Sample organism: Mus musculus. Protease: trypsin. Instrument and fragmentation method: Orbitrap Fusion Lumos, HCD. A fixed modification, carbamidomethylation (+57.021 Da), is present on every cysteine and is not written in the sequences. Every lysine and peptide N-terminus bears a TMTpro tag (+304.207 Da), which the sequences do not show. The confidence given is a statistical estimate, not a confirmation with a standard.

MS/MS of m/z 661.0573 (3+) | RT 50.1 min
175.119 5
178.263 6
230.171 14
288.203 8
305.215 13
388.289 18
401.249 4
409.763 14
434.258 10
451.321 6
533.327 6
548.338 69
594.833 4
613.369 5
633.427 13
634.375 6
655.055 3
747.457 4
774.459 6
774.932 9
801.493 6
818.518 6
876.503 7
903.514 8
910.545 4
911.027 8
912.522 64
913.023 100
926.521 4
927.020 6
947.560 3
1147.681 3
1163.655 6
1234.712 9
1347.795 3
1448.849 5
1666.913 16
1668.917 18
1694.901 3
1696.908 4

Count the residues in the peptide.
Residues: 12.

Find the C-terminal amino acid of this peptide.
Residue: lysine (K).

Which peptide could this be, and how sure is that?
1) EVTISSLEPNRK	0.99

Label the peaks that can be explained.
y4++ (409.763); whole tag (305.215); b1 (434.258); y8 (1234.712); b6-H2O (903.514); b3 (634.375); y4 (818.518); y4-NH3 (801.493); y1 (451.321); y11++ (774.459); b2 (533.327); b8 (1163.655); y10 (1448.849); b4 (747.457); y4-NH3++ (401.249); y7 (1147.681); y9 (1347.795); y5 (947.560); prec-H2O+++ (655.055)